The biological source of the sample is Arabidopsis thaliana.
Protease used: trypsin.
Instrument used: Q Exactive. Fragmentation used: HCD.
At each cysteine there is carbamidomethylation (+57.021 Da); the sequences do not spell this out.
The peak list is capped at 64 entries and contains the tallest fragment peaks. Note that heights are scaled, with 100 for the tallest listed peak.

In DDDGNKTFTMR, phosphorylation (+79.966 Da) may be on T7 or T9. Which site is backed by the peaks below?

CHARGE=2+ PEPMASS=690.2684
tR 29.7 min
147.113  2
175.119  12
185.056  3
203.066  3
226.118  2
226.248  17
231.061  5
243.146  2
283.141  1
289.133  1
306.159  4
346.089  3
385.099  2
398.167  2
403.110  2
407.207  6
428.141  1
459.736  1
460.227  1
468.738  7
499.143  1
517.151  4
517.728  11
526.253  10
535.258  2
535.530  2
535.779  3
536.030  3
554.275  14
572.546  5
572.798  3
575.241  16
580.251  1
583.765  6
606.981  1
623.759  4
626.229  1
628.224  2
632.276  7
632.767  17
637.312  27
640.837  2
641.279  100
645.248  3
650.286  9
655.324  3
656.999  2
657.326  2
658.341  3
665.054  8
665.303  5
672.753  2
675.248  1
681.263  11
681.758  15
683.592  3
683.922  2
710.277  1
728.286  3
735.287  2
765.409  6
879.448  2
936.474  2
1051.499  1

It is T7, and not T9, that fits y_3 at 407.207 and y_4 at 554.275. Site assignment: T7 (DDDGNKT[+79.9663]FTMR).

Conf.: 99%
Assignments:
175.12	y_1
306.16	y_2
407.21	y_3
554.28	y_4
735.29	y_5
517.73	y_8++
575.24	y_9++
231.06	b_2
346.09	b_3
403.11	b_4
517.15	b_5
645.25	b_6
289.13	y_2-NH3
637.31	y_5-H3PO4
765.41	y_6-H3PO4
879.45	y_7-H3PO4
936.47	y_8-H3PO4
468.74	y_8-H3PO4++
1051.50	y_9-H3PO4
526.25	y_9-H3PO4++
583.77	y_10-H3PO4++
385.10	b_4-H2O
499.14	b_5-H2O
628.22	b_6-NH3
728.29	b_7-H3PO4
203.07	a_2
641.28	precursor-H3PO4++
681.26	precursor-H2O++
681.76	precursor-NH3++
243.15	int NK